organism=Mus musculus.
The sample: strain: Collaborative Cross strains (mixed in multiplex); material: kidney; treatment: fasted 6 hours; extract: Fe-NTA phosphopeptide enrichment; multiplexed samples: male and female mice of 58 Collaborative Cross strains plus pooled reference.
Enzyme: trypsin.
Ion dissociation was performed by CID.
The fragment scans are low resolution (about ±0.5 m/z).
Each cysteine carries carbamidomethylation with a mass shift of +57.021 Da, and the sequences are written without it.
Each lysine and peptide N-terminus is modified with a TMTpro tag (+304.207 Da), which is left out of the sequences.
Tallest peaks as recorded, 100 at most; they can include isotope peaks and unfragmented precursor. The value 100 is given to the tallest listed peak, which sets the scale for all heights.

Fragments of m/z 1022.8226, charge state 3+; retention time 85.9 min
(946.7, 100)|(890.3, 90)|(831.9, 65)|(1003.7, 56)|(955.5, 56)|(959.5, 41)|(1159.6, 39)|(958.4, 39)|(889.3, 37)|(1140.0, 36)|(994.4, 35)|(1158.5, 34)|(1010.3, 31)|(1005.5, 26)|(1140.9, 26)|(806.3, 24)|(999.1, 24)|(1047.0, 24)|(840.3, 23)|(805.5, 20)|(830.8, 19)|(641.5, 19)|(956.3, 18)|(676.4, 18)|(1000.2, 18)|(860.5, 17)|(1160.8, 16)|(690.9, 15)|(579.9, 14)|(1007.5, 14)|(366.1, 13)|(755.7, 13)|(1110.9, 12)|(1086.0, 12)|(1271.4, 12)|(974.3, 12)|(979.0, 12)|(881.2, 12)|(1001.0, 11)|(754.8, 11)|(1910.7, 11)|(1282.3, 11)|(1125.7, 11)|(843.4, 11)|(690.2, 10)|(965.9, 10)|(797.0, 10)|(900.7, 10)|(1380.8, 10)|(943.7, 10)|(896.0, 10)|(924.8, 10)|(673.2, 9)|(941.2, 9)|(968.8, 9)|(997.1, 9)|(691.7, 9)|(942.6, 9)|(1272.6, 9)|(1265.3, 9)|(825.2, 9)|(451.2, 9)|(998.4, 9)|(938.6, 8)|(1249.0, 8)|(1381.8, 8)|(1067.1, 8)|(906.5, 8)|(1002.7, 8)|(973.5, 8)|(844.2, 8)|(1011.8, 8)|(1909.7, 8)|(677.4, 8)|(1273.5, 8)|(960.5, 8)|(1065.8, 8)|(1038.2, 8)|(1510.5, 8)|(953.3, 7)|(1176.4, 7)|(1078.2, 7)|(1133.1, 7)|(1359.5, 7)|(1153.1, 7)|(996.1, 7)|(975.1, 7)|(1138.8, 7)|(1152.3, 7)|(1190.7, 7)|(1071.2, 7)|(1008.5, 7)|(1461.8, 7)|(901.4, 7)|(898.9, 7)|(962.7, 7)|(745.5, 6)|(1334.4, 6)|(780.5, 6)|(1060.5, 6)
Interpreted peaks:
451.2,y(1)
579.9,y(7)^2+
676.4,y(3)
677.4,y(3) isotope
745.5,y(4)-H3PO4
754.8,b(10)^2+
805.5,b(11)^2+
843.4,y(4)
860.5,y(5)-H3PO4
889.3,b(13)-H2O^2+
958.4,y(5)
973.5,y(6)-H3PO4
998.4,b(15)^2+
1060.5,y(7)-H3PO4
1158.5,y(7)
1271.4,y(8)
Interpretation: EECPEAMEVETSVISIDS(ph)PQK
How sure: fairly high
Modifications: phosphorylation on S18
Calculated monoisotopic mass: 3065.4471 Da
Explained intensity: 16%
Bond coverage: 9 of 20
Precursor neutral mass: 3065.446 Da
Order taken from the database: E1-E10, S12-V13, P19-Q20